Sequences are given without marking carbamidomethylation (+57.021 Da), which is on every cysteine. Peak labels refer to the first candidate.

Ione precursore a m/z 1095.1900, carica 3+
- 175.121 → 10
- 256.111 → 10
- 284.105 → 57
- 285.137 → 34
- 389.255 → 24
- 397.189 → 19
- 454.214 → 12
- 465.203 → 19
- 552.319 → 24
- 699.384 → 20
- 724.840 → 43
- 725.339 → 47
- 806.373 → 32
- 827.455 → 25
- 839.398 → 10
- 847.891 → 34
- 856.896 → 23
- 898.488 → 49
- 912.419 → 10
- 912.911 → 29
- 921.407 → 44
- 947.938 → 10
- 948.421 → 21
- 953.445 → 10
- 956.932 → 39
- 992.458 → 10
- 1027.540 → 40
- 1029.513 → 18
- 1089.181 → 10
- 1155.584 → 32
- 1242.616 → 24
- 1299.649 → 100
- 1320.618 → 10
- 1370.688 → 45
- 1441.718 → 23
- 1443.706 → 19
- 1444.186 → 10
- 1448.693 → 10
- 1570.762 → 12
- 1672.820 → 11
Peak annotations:
175.121 → y1
389.255 → y3
552.319 → y4
699.384 → y5
827.455 → y6
898.488 → y7
1027.540 → y8
1155.584 → y9
1242.616 → y10
1299.649 → y11
1370.688 → y12
1441.718 → y13
1570.762 → y14
1443.706 → y26 2+
285.137 → b2
1089.181 → precursor-H2O 3+
465.203 → YTEA internal
Best candidate: FHIGSNALNHTEQYTEAAGSQEAQFYTLR
Probability correct: 99%
Other candidates: none
Modified residues: none
Theoretical neutral mass: 3282.5330 Da
Share of listed intensity explained: 50%
Protein: Xaa-Arg dipeptidase (PM20D2, Q8IYS1)

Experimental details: organism=Homo sapiens. Fragmentation used: HCD.